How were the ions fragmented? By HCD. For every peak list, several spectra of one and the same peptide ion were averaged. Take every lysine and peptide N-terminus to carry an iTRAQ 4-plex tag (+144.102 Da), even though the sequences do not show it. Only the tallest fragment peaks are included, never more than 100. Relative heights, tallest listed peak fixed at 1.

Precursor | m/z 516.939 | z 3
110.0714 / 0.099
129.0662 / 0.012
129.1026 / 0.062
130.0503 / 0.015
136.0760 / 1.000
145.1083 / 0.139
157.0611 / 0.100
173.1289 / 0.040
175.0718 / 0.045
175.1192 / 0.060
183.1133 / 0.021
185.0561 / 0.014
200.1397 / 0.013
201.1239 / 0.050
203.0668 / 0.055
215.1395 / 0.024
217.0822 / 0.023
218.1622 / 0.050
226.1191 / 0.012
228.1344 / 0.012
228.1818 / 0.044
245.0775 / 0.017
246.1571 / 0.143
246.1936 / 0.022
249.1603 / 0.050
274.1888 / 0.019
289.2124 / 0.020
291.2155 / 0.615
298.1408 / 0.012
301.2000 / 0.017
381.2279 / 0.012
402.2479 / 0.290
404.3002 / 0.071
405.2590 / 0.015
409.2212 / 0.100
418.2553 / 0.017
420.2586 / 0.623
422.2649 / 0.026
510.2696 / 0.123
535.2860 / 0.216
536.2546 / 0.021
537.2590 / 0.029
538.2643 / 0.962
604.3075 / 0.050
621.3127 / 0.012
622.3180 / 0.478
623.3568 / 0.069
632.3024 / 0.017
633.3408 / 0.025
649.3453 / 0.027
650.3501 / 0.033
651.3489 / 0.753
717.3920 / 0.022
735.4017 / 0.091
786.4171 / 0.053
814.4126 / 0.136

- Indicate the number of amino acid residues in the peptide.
  10 residues in total.

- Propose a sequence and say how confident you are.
    TYELYLSDEK (99%)

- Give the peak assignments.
  y1 291.22
y2 420.26
y3 535.29
y4 622.32
y5 735.40
b1 246.16
b2 409.22
b3 538.26
b4 651.35
b5 814.41
y1-NH3 274.19
y2-H2O 402.25
y4-H2O 604.31
y5-H2O 717.39
b4-H2O 633.34
a1 218.16
a2 381.23
a3 510.27
a4 623.36
a5 786.42
int. LS-CO 173.13
int. SD-CO 175.07
int. LS-H2O 183.11
int. SD-H2O 185.06
int. LS 201.12
int. SD 203.07
int. DE-CO 217.08
int. DE 245.08
Imm-Y 136.08
cleaved tag 145.11

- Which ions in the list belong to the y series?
  y1, y2, y3, y4 and y5.

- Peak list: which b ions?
  b1, b2, b3, b4 and b5.